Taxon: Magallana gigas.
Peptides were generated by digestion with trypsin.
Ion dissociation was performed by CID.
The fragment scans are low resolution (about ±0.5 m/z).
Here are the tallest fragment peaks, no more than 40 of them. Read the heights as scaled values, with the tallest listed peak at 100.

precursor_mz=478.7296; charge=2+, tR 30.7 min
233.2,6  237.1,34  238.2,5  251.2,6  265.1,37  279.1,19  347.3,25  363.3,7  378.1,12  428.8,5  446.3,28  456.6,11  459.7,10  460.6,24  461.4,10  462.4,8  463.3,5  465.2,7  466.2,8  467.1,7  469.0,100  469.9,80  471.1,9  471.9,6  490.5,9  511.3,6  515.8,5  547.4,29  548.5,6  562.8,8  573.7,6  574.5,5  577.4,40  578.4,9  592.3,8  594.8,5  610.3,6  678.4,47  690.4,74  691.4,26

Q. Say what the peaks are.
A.
| m/z | ion |
|---|---|
| 251.2 | a2 |
| 279.1 | b2 |
| 347.3 | y3 |
| 446.3 | y4 |
| 511.3 | b4 |
| 547.4 | y5 |
| 548.5 | y5 M+1 |
| 592.3 | b5-H2O |
| 610.3 | b5 |
| 678.4 | y6 |

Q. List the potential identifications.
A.
1) YDMTVTAR - firm

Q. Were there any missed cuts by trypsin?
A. No, none.

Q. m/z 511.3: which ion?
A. m/z 511.3 corresponds to b4, i.e. the first 4 residues (YDMT), charge 1+.

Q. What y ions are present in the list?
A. y3, y4, y5 and y6.